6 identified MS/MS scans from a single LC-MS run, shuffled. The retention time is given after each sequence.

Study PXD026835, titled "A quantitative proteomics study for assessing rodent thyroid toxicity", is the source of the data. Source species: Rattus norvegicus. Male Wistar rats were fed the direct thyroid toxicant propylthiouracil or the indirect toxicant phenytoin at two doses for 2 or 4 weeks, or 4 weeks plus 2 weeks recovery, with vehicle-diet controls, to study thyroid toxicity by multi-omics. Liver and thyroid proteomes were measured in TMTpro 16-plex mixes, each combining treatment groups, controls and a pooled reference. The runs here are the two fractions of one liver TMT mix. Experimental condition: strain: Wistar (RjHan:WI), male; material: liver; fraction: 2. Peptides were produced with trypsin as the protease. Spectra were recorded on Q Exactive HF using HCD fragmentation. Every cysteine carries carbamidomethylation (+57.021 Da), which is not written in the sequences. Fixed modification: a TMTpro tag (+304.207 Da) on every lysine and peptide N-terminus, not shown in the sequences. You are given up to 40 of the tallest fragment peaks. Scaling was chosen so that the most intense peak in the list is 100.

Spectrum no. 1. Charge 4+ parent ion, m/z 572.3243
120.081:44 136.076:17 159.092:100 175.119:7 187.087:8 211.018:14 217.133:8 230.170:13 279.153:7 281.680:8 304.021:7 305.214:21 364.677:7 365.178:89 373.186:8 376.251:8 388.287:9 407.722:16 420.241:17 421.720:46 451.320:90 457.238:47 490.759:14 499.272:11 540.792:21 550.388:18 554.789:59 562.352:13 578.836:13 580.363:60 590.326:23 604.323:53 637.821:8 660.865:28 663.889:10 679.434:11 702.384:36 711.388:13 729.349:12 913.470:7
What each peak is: y1 = 451.32, y2 = 580.36, y3 = 679.43, b1 = 420.24, b5^2+ = 490.76, b6^2+ = 554.79, b7^2+ = 604.32, b8^2+ = 660.87, b9^2+ = 711.39, y2-H2O = 562.35, y2-H2O^2+ = 281.68, b9-H2O^2+ = 702.38, imm F = 120.08, imm W = 159.09, tag ion = 305.21
ID: DREFQQVLTWVEK [99%]
RT: 99.5 min

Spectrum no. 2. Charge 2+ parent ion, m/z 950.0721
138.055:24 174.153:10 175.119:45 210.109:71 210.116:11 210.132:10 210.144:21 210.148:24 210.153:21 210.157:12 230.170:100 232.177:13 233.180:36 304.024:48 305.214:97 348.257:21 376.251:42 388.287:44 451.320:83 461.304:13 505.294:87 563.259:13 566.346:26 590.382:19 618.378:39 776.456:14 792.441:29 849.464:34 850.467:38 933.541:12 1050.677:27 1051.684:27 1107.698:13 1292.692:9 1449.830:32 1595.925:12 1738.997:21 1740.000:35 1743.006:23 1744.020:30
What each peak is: y1 = 451.32, y2 = 566.35, y4 = 792.44, y5 = 849.46, b1 = 376.25, b2 = 505.29, b3 = 618.38, b4 = 1050.68, b5 = 1107.70, a1 = 348.26, a3 = 590.38, tag ion = 305.21, b4 13C = 1051.68
ID: AEIKGPEDK [99%]
RT: 48.7 min

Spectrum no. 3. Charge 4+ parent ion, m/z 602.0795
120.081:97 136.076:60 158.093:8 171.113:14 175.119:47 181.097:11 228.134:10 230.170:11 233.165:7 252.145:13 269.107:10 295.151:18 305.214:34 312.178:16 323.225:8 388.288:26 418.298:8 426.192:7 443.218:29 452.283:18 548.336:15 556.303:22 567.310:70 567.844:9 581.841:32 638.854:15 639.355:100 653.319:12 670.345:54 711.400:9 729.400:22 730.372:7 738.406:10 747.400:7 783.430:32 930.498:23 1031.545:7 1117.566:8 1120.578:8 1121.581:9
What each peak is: y1 = 175.12, y2 = 312.18, y3 = 443.22, y4 = 556.30, y5 = 670.35, y6 = 783.43, y7 = 930.50, y8 = 1031.55, b1 = 452.28, b2 = 567.31, b3 = 730.37, b4^2+ = 581.84, b5^2+ = 639.36, b7^2+ = 738.41, y1-NH3 = 158.09, y2-NH3 = 295.15, y3-NH3 = 426.19, y5-NH3 = 653.32, b7-H2O^2+ = 729.40, int(LN) = 228.13, int(MH) = 269.11, int(KD) = 548.34, int(DYK) = 711.40, imm F = 120.08, imm Y = 136.08, tag ion = 305.21
ID: FDYKDPTFLNLMHR [99%]
RT: 88.7 min

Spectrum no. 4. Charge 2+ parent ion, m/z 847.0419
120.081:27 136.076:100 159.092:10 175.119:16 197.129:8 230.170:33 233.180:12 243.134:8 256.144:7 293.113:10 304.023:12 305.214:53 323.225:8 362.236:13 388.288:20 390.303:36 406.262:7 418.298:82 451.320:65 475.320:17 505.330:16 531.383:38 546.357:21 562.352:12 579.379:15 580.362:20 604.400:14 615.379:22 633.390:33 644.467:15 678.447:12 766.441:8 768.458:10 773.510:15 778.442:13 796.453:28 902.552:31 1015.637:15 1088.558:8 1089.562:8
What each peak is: y1 = 451.32, y2 = 579.38, y3 = 678.45, b1 = 418.30, b2 = 531.38, b3 = 644.47, b4 = 773.51, b5 = 902.55, b6 = 1015.64, y2-NH3 = 562.35, a1 = 390.30, tag ion = 305.21
ID: IILEELVQK [99%]
Looks chimeric with: GLASYYEISVDDGPWEK (3+), giving b2 = 475.32, b3 = 546.36, y2 = 580.36, b4 = 633.39, y3 = 766.44, b5 = 796.45, b7 = 1088.56
RT: 103.2 min

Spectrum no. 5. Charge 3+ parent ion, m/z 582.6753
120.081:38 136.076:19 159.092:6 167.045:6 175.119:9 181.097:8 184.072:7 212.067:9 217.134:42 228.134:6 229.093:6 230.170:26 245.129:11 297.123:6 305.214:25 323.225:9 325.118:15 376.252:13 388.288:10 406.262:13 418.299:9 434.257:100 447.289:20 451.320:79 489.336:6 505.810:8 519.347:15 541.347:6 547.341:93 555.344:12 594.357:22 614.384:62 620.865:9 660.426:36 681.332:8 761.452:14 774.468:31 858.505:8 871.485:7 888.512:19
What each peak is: y1 = 451.32, y2 = 614.38, y3 = 761.45, y4 = 858.51, b1 = 434.26, b2 = 547.34, b3 = 660.43, b4 = 774.47, b5 = 888.51, b5-NH3 = 871.49, a1 = 406.26, a2 = 519.35, int(PF-CO) = 217.13, int(IN) = 228.13, int(NN) = 229.09, int(PF) = 245.13, imm F = 120.08, imm Y = 136.08, tag ion = 305.21
ID: EIINNPFYK [99%]
RT: 83.4 min

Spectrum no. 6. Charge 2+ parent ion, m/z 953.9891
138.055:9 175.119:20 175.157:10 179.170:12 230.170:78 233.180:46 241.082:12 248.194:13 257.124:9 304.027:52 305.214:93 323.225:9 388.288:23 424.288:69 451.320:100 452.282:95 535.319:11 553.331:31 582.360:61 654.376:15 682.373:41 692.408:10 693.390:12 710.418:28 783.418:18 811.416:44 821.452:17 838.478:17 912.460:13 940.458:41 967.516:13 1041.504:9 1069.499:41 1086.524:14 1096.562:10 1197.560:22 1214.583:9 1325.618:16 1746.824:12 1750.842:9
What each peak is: y1 = 451.32, y2 = 582.36, y3 = 710.42, y4 = 838.48, y5 = 967.52, y6 = 1096.56, b1 = 452.28, b2 = 553.33, b3 = 682.37, b4 = 811.42, b5 = 940.46, b6 = 1069.50, b7 = 1197.56, b8 = 1325.62, y3-H2O = 692.41, y3-NH3 = 693.39, y4-NH3 = 821.45, b2-H2O = 535.32, a1 = 424.29, a3 = 654.38, a4 = 783.42, a5 = 912.46, a6 = 1041.50, int(QQ) = 257.12, tag ion = 305.21
ID: FTEEEEQQMK [99%]
RT: 62.0 min